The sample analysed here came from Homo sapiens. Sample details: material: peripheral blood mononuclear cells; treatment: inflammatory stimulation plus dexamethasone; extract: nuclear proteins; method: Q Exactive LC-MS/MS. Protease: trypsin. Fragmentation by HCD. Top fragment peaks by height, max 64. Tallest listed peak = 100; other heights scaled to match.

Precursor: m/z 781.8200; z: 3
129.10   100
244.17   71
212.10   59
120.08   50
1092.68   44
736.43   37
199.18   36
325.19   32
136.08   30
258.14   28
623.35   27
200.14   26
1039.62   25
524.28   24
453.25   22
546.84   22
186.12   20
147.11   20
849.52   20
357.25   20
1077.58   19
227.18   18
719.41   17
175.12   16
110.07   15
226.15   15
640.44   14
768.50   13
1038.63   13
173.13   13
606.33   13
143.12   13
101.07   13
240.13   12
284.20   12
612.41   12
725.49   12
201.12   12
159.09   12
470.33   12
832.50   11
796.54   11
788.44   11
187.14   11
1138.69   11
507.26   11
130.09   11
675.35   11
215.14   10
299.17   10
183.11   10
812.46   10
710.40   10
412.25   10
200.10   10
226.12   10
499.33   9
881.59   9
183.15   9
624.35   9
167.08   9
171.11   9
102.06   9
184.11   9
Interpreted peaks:
y1 +K	147.11
y2 +P	244.17
y3 +L	357.25
y4 +L	470.33
y6 +AV	640.44
y7 +Q	768.50
y8 +I	881.59
y10 +PN	1092.68
y10^2	546.84
b2 +LL	227.18
b3 +G	284.20
b6 +KVT	612.41
b7 +I	725.49
b8 +A	796.54
b11 +Q(deam)GG	1039.62
b12 +V	1138.69
y1-H2O	129.10
y1-NH3	130.09
y2-H2O	226.15
a2	199.18
int. QAV	299.17
int. LPN	325.19
int. PNIQ	453.25
int. PNIQA	524.28
int. PNIQAV	623.35
immonium Q	101.07
Top candidate: LLGKVTIAQ(deam)GGVLPNIQAVLLPK
Reliability: 90%
Runners-up: LLGKVTIAQGGVLPNIQAVLLPK selected as M+1, 10%
Modifications: deamidation on Q9
Molecular formula: C109H191N27O29
Calculated mass: 2342.4301 Da
Precursor mass error: +3.4 ppm
Share of listed intensity explained: 50%
Measured neutral mass: 2342.438 Da
Order not shown by the fragments: K4-T6, Q9-G11, P14-N15, A18-V19